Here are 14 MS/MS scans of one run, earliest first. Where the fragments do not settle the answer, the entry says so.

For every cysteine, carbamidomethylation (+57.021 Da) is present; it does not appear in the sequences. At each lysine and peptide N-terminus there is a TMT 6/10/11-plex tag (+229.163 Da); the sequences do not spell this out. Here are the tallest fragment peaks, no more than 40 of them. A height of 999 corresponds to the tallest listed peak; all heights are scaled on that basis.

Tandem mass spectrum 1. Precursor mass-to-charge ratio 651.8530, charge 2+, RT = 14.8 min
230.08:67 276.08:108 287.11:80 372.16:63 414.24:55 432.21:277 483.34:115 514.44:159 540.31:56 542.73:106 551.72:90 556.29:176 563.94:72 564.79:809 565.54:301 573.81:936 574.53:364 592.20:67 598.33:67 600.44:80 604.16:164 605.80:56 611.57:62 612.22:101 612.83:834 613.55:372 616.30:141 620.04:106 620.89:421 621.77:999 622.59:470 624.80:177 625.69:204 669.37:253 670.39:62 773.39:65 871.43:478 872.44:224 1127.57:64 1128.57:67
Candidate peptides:
  GPVGESDRTR (good)
Molecular formula: C50[13C]4H92N17[15N]O19; Share of listed intensity explained: 31%; Protein: Calmodulin (PECAL_4P27440, A0A8J2SQT3); Species: Pelagomonas calceolata; Measured neutral mass: 1301.691 Da
Ions assigned:
- 276.08: y2
- 287.11: b1
- 414.24: y3-H2O
- 432.21: y3
- 483.34: b3
- 514.44: b8^2
- 540.31: b4
- 564.79: b9^2
- 616.30: y5-H2O
- 669.37: b5
- 670.39: b5 iso1
- 871.43: b7
- 872.44: b7 iso1
- 1128.57: b9

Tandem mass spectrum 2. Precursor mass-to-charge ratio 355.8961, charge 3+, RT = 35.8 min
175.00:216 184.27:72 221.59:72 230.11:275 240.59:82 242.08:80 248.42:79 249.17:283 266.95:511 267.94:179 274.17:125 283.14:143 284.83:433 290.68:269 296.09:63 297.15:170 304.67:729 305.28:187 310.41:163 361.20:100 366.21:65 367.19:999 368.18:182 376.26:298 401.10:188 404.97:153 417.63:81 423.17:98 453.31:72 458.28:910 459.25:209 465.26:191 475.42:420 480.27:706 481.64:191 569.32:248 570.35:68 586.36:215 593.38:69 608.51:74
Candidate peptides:
  HIQLAVR (good)
  HLQIAVR (speculative)
I/L variants: identical fragment masses.
Molecular formula: C45[13C]4H85N14[15N]O11; Share of listed intensity explained: 54%; Measured neutral mass: 1064.666 Da
Ions assigned, assuming the first:
- 175.00: y1
- 184.27: b1^2
- 230.11: y4^2
- 240.59: b2^2
- 274.17: y2
- 304.67: b3^2
- 361.20: b4^2
- 367.19: b1
- 368.18: b1 iso1
- 458.28: y4
- 459.25: y4 iso1
- 480.27: b2
- 569.32: y5-NH3
- 570.35: y5-NH3 iso1
- 586.36: y5
- 608.51: b3

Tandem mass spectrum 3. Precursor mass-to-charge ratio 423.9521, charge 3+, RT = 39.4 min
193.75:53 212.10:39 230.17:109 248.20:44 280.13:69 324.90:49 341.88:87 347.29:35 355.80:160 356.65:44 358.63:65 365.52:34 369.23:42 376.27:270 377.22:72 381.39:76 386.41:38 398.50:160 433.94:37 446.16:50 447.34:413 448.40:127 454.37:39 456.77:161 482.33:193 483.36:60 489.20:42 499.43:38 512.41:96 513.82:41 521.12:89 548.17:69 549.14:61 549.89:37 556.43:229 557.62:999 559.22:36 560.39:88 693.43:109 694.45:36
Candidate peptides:
  RLPNIAK (firm)
Molecular formula: C52[13C]8H106N14[15N]2O13; Share of listed intensity explained: 35%; Protein: Dynein axonemal light chain 1 (PECAL_1P09490, A0A8J2SAC6); Species: Pelagomonas calceolata; Measured neutral mass: 1268.834 Da
Ions assigned:
- 355.80: b4^2
- 376.27: y1
- 377.22: y1 iso1
- 447.34: y2
- 448.40: y2 iso1
- 482.33: b2-NH3
- 483.36: b2-NH3 iso1
- 499.43: b2
- 560.39: y3
- 693.43: b4-NH3
- 694.45: b4-NH3 iso1

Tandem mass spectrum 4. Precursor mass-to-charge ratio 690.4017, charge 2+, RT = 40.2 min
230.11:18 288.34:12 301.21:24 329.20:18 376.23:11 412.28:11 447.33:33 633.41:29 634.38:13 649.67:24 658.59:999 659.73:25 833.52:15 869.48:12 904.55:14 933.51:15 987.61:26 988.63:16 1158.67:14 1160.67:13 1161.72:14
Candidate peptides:
  VM[+15.9949]ASLGEAK (good)
Molecular formula: C54[13C]8H108N12[15N]2O18S; Share of listed intensity explained: 11%; Protein: TOG domain-containing protein (PCAL00307_LOCUS10282, A0A7S3ZV50); Species: Pelagomonas calceolata; Measured neutral mass: 1378.789 Da
Ions assigned:
- 301.21: a1
- 447.33: y2
- 633.41: y4
- 933.51: b7
- 987.61: b8-NH3
- 988.63: b8-NH3 iso1

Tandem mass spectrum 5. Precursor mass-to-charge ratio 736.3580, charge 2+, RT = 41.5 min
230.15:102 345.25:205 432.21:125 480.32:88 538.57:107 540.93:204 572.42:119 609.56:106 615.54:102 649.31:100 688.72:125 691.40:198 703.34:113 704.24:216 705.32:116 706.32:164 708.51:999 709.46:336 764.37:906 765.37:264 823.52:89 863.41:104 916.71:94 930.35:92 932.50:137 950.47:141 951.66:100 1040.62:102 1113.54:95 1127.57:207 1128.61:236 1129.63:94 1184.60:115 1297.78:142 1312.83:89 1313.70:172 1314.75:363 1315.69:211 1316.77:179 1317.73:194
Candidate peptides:
  DSGCDVSYALR (firm)
Molecular formula: C58[13C]4H99N16[15N]O22S; Share of listed intensity explained: 57%; Measured neutral mass: 1470.701 Da
Ions assigned:
- 345.25: b1
- 432.21: b2
- 649.31: b4
- 691.40: y6-NH3
- 708.51: y6
- 709.46: y6 iso1
- 764.37: b5
- 765.37: b5 iso1
- 823.52: y7
- 863.41: b6
- 932.50: b7-H2O
- 950.47: b7
- 951.66: b7 iso1
- 1040.62: y9
- 1113.54: b8
- 1127.57: y10
- 1184.60: b9
- 1297.78: b10

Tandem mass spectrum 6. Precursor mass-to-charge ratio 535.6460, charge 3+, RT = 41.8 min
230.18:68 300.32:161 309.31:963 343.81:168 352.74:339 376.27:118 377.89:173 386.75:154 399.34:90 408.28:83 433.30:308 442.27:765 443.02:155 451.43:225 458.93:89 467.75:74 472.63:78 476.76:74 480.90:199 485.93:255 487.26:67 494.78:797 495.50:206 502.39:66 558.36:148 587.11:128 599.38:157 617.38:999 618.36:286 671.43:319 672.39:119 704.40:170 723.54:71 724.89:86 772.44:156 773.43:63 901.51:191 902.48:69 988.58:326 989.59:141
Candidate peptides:
  SQILTESPSGK (firm)
Molecular formula: C64[13C]8H123N15[15N]2O23; Share of listed intensity explained: 86%; Protein: ferredoxin--NADP(+) reductase (PECAL_5P09640, A0A8J2ST07); Species: Pelagomonas calceolata; Measured neutral mass: 1603.916 Da
Ions assigned:
- 309.31: y4^2
- 343.81: y5-H2O^2
- 352.74: y5^2
- 376.27: y1
- 377.89: b5-H2O^2
- 386.75: b5^2
- 408.28: y6-H2O^2
- 433.30: y2
- 442.27: b6-H2O^2
- 451.43: b6^2
- 458.93: y7-H2O^2
- 467.75: y7^2
- 485.93: b7-H2O^2
- 494.78: b7^2
- 502.39: y3-H2O
- 558.36: b3
- 587.11: b9^2
- 599.38: y4-H2O
- 617.38: y4
- 618.36: y4 iso1
- 671.43: b4
- 672.39: b4 iso1
- 704.40: y5
- 772.44: b5
- 773.43: b5 iso1
- 901.51: b6
- 902.48: b6 iso1
- 988.58: b7
- 989.59: b7 iso1

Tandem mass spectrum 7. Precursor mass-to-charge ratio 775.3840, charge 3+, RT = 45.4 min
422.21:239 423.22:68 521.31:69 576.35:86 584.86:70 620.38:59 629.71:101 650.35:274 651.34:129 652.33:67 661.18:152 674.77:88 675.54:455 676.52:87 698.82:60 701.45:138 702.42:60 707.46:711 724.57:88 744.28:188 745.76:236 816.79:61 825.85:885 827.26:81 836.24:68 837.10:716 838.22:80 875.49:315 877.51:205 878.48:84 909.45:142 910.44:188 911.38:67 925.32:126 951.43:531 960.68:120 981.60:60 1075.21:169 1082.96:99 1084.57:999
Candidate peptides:
  GAGRFPTANSCVSDVVACAR (good)
Molecular formula: C93[13C]4H159N30[15N]O31S2; Share of listed intensity explained: 37%; Protein: Homoserine dehydrogenase (PECAL_3P28860, A0A8J2WYN7); Species: Pelagomonas calceolata; Measured neutral mass: 2323.130 Da
Ions assigned:
- 576.35: y5
- 674.77: b11^2
- 675.54: y6
- 676.52: y6 iso1
- 701.45: b5-NH3
- 702.42: b5-NH3 iso1
- 724.57: b12^2
- 825.85: b14^2
- 877.51: y8 or y16^2
- 1084.57: b9-NH3

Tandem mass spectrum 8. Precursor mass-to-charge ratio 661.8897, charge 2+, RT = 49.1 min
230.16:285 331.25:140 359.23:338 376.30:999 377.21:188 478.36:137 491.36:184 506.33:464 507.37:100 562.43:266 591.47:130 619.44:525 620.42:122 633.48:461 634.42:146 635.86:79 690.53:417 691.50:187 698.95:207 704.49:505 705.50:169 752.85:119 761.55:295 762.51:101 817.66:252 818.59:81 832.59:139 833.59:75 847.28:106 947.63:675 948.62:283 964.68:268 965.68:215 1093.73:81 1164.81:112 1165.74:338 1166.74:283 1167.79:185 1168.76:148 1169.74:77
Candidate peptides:
  EFLAAADK (firm)
Molecular formula: C55[13C]8H101N11[15N]2O17; Share of listed intensity explained: 77%; Protein: Uncharacterized protein (PECAL_5P22480, A0A8J2T1E0); Species: Pelagomonas calceolata; Measured neutral mass: 1321.765 Da
Ions assigned:
- 331.25: a1
- 359.23: b1
- 376.30: y1
- 377.21: y1 iso1
- 478.36: a2
- 491.36: y2
- 506.33: b2
- 507.37: b2 iso1
- 562.43: y3
- 591.47: a3
- 619.44: b3
- 620.42: b3 iso1
- 633.48: y4
- 634.42: y4 iso1
- 690.53: b4
- 691.50: b4 iso1
- 704.49: y5
- 705.50: y5 iso1
- 761.55: b5
- 762.51: b5 iso1
- 817.66: y6
- 818.59: y6 iso1
- 832.59: b6
- 833.59: b6 iso1
- 947.63: b7
- 948.62: b7 iso1
- 964.68: y7

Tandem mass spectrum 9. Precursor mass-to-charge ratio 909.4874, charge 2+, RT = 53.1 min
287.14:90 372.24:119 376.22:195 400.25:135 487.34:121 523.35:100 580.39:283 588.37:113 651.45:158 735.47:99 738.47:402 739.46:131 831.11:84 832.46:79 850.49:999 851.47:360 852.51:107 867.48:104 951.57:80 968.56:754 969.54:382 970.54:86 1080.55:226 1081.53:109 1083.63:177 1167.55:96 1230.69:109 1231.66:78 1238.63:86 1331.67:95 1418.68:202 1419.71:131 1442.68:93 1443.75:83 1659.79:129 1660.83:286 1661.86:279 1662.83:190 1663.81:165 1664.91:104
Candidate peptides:
  GISTFDTESAGFK (firm)
Molecular formula: C76[13C]8H130N16[15N]2O26; Share of listed intensity explained: 80%; Protein: Cation-transporting P-type ATPase N-terminal domain-containing protein (PECAL_6P04890, A0A8J2T1N8); Species: Pelagomonas calceolata; Measured neutral mass: 1816.960 Da
Ions assigned:
- 287.14: b1
- 372.24: a2
- 376.22: y1
- 400.25: b2
- 487.34: b3
- 523.35: y2
- 580.39: y3
- 588.37: b4
- 651.45: y4
- 735.47: b5
- 738.47: y5
- 739.46: y5 iso1
- 832.46: b6-H2O
- 850.49: b6
- 851.47: b6 iso1
- 867.48: y6
- 968.56: y7
- 969.54: y7 iso1
- 1080.55: b8
- 1081.53: b8 iso1
- 1083.63: y8
- 1167.55: b9
- 1230.69: y9
- 1231.66: y9 iso1
- 1238.63: b10
- 1331.67: y10
- 1418.68: y11
- 1419.71: y11 iso1
- 1442.68: b12
- 1443.75: b12 iso1

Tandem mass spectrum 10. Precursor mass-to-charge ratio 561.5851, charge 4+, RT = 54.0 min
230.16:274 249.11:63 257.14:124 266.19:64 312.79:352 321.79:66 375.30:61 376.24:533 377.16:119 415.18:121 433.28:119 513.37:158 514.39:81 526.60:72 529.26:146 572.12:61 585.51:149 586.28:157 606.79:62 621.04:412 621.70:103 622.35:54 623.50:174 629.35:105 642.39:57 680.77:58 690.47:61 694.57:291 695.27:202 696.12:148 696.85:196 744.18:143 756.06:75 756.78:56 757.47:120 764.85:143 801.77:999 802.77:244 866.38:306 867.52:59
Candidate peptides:
  LQKPMLAFVDEHK (firm)
Molecular formula: C95[13C]12H174N21[15N]3O25S; Share of listed intensity explained: 56%; Measured neutral mass: 2242.311 Da
Ions assigned:
- 257.14: y2^2
- 321.79: y3^2
- 376.24: y1
- 377.16: y1 iso1
- 415.18: b3^2
- 513.37: y2
- 585.51: b6^2 or y8-H2O^2
- 621.04: b7^2
- 623.50: b12^3
- 642.39: y3
- 694.57: b8^2
- 744.18: b9^2
- 757.47: y4
- 801.77: b10^2
- 866.38: b11^2

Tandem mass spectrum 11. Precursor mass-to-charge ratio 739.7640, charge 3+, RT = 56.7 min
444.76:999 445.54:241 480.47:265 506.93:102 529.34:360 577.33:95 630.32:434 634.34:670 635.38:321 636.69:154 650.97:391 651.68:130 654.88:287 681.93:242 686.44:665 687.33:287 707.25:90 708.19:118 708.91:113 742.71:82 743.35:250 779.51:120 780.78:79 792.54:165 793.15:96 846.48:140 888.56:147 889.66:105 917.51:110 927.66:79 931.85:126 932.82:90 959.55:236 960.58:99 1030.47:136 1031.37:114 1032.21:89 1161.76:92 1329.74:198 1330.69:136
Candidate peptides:
  VKSDAPPFALVPGASFR (firm)
Molecular formula: C98[13C]8H167N23[15N]2O26; Share of listed intensity explained: 64%; Measured neutral mass: 2216.270 Da
Ions assigned:
- 444.76: b4^2
- 480.47: b5^2
- 577.33: b7^2
- 630.32: y12^2 or y16^3
- 634.34: y6
- 635.38: y6 iso1
- 650.97: b8^2
- 686.44: b9^2 or b2
- 743.35: b10^2
- 792.54: b11^2
- 846.48: y8
- 888.56: b4
- 889.66: b4 iso1
- 917.51: y9
- 959.55: b5
- 960.58: b5 iso1
- 1161.76: y11
- 1329.74: y13
- 1330.69: y13 iso1

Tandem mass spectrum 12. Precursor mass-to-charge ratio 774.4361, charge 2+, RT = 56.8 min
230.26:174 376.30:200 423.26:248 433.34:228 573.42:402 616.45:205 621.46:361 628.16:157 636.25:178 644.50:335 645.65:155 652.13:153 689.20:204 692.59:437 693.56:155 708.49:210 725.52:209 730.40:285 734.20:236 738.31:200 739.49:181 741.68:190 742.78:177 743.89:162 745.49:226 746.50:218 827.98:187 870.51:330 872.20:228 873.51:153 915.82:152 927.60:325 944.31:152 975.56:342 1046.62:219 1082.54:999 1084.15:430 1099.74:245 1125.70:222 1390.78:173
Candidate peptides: no peptide assigned
Measured neutral mass: 1546.858 Da

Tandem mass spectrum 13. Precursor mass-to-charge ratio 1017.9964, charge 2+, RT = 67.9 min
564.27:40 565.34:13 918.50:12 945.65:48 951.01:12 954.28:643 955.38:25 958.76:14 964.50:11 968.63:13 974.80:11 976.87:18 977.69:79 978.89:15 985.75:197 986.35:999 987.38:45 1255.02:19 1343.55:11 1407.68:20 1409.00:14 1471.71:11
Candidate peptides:
  GM[+15.9949]SIM[+15.9949]NSFINDIFER (tentative)
Measured neutral mass: 2033.978 Da
Ions assigned:
- 564.27: y4
- 565.34: y4 iso1
- 964.50: b7-H2O
- 1471.71: b11

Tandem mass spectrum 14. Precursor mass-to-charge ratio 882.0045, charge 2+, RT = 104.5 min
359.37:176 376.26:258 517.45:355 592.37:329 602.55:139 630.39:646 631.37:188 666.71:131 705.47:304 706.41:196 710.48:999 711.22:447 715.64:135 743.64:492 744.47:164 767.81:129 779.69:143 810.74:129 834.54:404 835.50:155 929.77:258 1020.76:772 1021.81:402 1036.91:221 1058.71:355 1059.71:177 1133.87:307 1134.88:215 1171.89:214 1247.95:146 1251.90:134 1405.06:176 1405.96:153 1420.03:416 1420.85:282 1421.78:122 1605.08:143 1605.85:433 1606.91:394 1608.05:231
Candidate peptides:
  EGTLIWELSEK (firm)
Molecular formula: C75[13C]8H133N15[15N]2O24; Share of listed intensity explained: 59%; Measured neutral mass: 1761.994 Da
Ions assigned:
- 359.37: b1
- 376.26: y1
- 517.45: b3
- 592.37: y3
- 602.55: a4
- 630.39: b4
- 631.37: b4 iso1
- 705.47: y4
- 715.64: a5
- 743.64: b5
- 744.47: b5 iso1
- 834.54: y5
- 835.50: y5 iso1
- 929.77: b6
- 1020.76: y6
- 1021.81: y6 iso1
- 1058.71: b7
- 1059.71: b7 iso1
- 1133.87: y7
- 1134.88: y7 iso1
- 1171.89: b8
- 1405.06: y10
- 1405.96: y10 iso1

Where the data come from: Sample: Pelagomonas calceolata. Experimental condition: strain: CCMP1756; material: cells; medium: Aquil synthetic seawater; mixed conditions: iron replete, deplete and resupply at high and low light, day and night, plus pooled reference; fraction: 9. The proteins had been digested by trypsin. The spectra come from LTQ Orbitrap Velos, and fragmentation was by CID. Fragment m/z values are accurate only to about 0.5.